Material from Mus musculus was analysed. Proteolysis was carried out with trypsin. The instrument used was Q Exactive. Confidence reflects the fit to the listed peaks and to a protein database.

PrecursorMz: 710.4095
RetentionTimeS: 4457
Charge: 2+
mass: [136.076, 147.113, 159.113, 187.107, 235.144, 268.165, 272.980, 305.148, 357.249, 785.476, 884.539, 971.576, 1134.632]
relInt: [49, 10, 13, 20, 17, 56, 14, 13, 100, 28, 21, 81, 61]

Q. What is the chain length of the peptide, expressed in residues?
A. A total of 13 residues.

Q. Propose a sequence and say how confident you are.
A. VSVYSVDVITPLK
How sure: high

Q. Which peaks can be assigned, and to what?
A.
136.076,immonium Y
147.113,y1+
159.113,a2+
187.107,b2+
268.165,b3-H2O+
357.249,y3+
785.476,y7+
884.539,y8+
971.576,y9+
1134.632,y10+

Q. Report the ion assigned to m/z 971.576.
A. The ion y9+ gives the peak at m/z 971.576; it corresponds to the last 9 residues (SVDVITPLK), charge 1+.